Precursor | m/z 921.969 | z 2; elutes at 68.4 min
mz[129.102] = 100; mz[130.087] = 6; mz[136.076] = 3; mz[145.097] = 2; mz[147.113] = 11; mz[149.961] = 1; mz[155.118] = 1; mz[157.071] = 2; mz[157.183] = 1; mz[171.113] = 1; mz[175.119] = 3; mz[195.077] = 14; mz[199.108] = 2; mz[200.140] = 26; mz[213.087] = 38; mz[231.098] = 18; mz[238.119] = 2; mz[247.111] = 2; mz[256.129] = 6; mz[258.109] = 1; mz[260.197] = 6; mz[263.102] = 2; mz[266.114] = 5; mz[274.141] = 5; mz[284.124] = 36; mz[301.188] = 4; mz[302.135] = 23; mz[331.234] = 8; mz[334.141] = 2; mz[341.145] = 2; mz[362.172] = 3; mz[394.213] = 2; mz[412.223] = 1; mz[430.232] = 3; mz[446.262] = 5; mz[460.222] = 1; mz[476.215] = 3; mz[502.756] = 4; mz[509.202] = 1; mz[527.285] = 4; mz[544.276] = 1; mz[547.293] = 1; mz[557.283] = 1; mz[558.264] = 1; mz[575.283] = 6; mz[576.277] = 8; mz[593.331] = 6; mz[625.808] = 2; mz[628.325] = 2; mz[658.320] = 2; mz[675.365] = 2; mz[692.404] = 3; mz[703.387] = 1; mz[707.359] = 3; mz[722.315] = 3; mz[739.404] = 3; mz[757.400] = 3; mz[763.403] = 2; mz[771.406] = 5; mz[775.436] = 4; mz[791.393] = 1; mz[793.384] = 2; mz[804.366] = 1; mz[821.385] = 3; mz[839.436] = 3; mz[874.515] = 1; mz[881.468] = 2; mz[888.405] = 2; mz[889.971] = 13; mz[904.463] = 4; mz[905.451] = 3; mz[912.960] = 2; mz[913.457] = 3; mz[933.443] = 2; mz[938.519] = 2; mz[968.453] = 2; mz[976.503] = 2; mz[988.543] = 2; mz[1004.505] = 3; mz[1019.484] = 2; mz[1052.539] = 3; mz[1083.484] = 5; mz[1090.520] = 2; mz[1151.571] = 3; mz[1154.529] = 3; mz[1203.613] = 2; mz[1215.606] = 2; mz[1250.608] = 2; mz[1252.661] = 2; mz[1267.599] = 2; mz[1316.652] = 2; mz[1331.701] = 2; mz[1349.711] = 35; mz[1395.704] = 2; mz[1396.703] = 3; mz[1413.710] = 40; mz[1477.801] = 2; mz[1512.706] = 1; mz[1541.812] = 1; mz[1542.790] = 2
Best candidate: [Acetyl]-STAKPTYNVM[Oxidation]VFDAIK
Estimated confidence: 99%
Formula: C83H131N19O26S | Calculated mass: 1841.9233 Da | Cleavages seen: 13 of 15 | Measured neutral mass: 1841.923 Da | Order not shown by the fragments: S1-T2, N8-V9
Ion assignments: 129.102 y1-H2O; 130.087 y1-NH3; 136.076 immonium Y; 147.113 y1; 171.113 internal-PT-CO; 199.108 internal-PT; 200.140 internal-AK; 213.087 b2-H2O; 231.098 b2; 247.111 internal-VM[Oxidation]; 260.197 y2; 263.102 internal-FD; 274.141 a3; 284.124 b3-H2O; 301.188 internal-TAK; 302.135 b3; 331.234 y3; 334.141 internal-FDA; 362.172 internal-PTY; 412.223 b4-H2O; 430.232 b4; 446.262 y4; 460.222 internal-NVM[Oxidation]V; 476.215 internal-PTYN; 502.756 b9 2+; 527.285 b5; 575.283 internal-PTYNV; 576.277 b10 2+; 593.331 y5; 625.808 b11 2+; 628.325 b6; 675.365 y6-NH3; 692.404 y6; 707.359 y12 2+; 722.315 internal-PTYNVM[Oxidation]; 739.404 y13-CH4SO 2+; 763.403 a7; 771.406 y13 2+; 775.436 y7-CH4SO; 791.393 b7; 839.436 y7; 888.405 b8-NH3; 889.971 p-CH4SO 2+; 912.960 p-H2O 2+; 913.457 p-NH3 2+; 988.543 y9-CH4SO; 1004.505 b9; 1052.539 y9; 1215.606 y10; 1250.608 b11; 1252.661 y11-CH4SO; 1316.652 y11; 1349.711 y12-CH4SO; 1395.704 y12-H2O; 1396.703 y12-H2O iso1; 1413.710 y12; 1477.801 y13-CH4SO; 1512.706 b13; 1541.812 y13

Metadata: Source species: Ectocarpus siliculosus. The sample: strain: Ec32; material: histones from isolated nuclei; extract: acid-extracted histones, SDS-PAGE gel band, protease digest. Peptides were produced with trypsin as the protease. Fragment spectra were generated by HCD and measured on Q Exactive HF-X.